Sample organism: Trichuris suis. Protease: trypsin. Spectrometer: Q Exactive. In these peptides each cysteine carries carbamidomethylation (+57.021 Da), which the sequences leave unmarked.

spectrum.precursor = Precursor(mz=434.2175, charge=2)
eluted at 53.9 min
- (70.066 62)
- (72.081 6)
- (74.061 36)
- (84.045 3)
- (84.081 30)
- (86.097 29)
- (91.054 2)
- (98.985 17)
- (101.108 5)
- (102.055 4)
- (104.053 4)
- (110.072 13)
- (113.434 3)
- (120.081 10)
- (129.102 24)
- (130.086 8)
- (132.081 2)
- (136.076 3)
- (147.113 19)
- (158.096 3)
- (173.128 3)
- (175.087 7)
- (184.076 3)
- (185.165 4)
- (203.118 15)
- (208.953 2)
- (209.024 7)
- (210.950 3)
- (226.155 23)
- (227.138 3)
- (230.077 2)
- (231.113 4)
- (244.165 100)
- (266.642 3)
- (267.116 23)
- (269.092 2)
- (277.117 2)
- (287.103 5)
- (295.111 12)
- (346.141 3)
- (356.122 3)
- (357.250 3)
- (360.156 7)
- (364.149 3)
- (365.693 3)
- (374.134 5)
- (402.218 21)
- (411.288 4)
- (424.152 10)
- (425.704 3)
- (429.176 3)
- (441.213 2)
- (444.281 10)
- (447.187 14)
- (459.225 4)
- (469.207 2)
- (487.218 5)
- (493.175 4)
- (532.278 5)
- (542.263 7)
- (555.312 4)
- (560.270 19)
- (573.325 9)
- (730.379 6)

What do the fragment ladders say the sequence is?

Precursor (2+) at m/z 434.2175: neutral mass 866.420 Da.

The y series is read from the C-terminus and starts from water plus a proton (19.018):
y1 147.113: +128.095 = K
y2 244.165: +97.052 = P
y3 357.250: +113.085 = L/I
y4 444.281: +87.031 = S
y5 573.325: +129.044 = E
From the last y ion up to MH+: 294.10 = possibly F + M(+15.99), or M + Y (order not shown)

Reading from the N-terminal end, the b series starts at a proton (1.007):
b2 295.111: +294.104 = possibly F + M(+15.99), or M + Y (order not shown)
b3 424.152: +129.041 = E

Sequence with mass gaps: (294.104 Da)ESLPK. Mass does not tell L from I, so L stands for either.

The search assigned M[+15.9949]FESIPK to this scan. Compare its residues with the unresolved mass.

M[+15.9949]F weighs 294.104, for the gap of 294.104.
The peptide's calculated mass is 866.421 Da.

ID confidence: near certain
Fragment matches: 70.066 -> Imm-P; 84.045 -> Imm-E-H2O; 84.081 -> Imm-K-NH3; 86.097 -> Imm-L/I; 101.108 -> Imm-K; 102.055 -> Imm-E; 104.053 -> Imm-M; 120.081 -> Imm-F; 129.102 -> y1-H2O; 130.086 -> y1-NH3; 147.113 -> y1; 226.155 -> y2-H2O; 227.138 -> y2-NH3; 231.113 -> b2-CH4SO; 244.165 -> y2; 267.116 -> a2; 277.117 -> int FE; 295.111 -> b2; 346.141 -> int FES-H2O; 357.250 -> y3; 360.156 -> b3-CH4SO; 364.149 -> int FES; 402.218 -> p-CH4SO^2; 424.152 -> b3; 425.704 -> p-NH3^2; 444.281 -> y4; 447.187 -> b4-CH4SO; 493.175 -> b4-H2O; 555.312 -> y5-H2O; 560.270 -> b5-CH4SO; 573.325 -> y5